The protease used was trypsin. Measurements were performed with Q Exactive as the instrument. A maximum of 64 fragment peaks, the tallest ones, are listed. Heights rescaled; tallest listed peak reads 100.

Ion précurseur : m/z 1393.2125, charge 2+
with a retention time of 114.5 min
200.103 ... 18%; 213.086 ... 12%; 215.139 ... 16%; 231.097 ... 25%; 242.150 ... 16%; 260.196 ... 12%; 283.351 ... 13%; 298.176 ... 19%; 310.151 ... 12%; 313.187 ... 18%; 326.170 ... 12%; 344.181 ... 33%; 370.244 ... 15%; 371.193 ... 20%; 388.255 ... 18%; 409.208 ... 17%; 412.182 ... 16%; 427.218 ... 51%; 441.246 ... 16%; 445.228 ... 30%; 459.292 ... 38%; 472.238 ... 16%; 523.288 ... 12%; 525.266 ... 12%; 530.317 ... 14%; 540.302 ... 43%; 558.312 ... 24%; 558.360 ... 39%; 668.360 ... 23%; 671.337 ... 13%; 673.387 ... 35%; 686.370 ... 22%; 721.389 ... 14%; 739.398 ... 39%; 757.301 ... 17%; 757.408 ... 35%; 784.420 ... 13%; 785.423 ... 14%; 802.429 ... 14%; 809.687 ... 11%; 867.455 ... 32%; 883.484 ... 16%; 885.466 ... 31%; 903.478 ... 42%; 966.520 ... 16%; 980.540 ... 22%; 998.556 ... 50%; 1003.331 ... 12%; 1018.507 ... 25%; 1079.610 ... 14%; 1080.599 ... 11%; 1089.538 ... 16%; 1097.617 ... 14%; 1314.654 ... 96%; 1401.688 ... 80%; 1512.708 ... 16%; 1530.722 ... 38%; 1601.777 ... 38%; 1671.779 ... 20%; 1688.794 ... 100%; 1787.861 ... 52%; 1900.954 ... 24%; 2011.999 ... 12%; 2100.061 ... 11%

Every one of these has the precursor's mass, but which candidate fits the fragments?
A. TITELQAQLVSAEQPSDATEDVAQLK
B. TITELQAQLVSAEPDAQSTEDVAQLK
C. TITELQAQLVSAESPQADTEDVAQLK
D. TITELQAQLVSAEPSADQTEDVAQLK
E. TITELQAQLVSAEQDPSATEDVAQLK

It's C: TITELQAQLVSAESPQADTEDVAQLK.

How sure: almost certain, 99%
What each peak is: 260.20 (y2), 388.26 (y3), 459.29 (y4), 558.36 (y5), 673.39 (y6), 802.43 (y7), 903.48 (y8), 1018.51 (y9), 1089.54 (y10), 1314.65 (y12), 1401.69 (y13), 1530.72 (y14), 1601.78 (y15), 1688.79 (y16), 1787.86 (y17), 1900.95 (y18), 2100.06 (y20), 215.14 (b2), 445.23 (b4), 558.31 (b5), 686.37 (b6), 757.41 (b7), 885.47 (b8), 998.56 (b9), 1097.62 (b10), 370.24 (y3-H2O), 784.42 (y7-H2O), 1512.71 (y14-H2O), 1671.78 (y16-NH3), 298.18 (b3-H2O), 427.22 (b4-H2O), 540.30 (b5-H2O), 668.36 (b6-H2O), 739.40 (b7-H2O), 867.46 (b8-H2O), 980.54 (b9-H2O), 1079.61 (b10-H2O), 1080.60 (b10-NH3), 530.32 (a5), 200.10 (internal QA), 213.09 (internal TE-H2O), 231.10 (internal TE), 242.15 (internal LQ), 313.19 (internal LQA), 326.17 (internal ITE-H2O), 344.18 (internal ITE), 371.19 (internal ELQ), 412.18 (internal PQAD), 441.25 (internal LQAQ), 472.24 (internal TELQ)